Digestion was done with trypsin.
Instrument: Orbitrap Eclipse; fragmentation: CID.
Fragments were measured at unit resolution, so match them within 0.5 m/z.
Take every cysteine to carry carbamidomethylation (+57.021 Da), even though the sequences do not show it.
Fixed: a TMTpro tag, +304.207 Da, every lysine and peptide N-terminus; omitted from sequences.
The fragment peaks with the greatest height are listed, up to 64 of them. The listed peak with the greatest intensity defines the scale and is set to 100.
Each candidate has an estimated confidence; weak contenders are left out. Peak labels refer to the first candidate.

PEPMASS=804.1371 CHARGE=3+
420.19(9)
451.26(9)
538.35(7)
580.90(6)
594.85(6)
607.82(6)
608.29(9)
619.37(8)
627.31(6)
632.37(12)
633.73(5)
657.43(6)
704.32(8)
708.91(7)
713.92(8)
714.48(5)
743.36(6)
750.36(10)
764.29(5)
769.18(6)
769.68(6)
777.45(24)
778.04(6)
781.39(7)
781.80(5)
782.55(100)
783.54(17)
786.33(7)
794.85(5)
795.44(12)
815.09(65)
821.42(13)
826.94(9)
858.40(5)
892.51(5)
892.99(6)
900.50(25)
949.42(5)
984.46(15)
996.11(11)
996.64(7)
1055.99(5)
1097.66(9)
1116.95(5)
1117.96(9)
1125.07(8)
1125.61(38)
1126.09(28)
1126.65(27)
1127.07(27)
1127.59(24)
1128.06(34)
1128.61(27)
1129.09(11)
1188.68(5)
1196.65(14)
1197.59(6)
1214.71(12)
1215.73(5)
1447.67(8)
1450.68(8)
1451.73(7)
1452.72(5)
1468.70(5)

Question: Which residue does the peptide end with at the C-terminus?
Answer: Lysine, i.e. K.

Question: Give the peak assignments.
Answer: 420.19 = b1 | 451.26 = y1 | 538.35 = y2 | 619.37 = b4 | 657.43 = y6^2 | 713.92 = y7^2 | 750.36 = b5 | 782.55 = y4 | 783.54 = y4 isotope | 795.44 = y8^2 | 815.09 = b10^2 | 821.42 = b6 | 984.46 = b7 | 996.11 = y13^2 | 1097.66 = b8 | 1196.65 = b9 | 1197.59 = b9 isotope | 1214.71 = y5 | 1215.73 = y5 isotope

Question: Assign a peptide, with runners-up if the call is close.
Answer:
1. DAGAMAYLVKPFSK: 99%

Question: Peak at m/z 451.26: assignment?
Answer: The peak at m/z 451.26 is y1: the last residue (K), charge 1+.

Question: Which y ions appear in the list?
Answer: y1, y2, y4, y5, y6, y7, y8 and y13.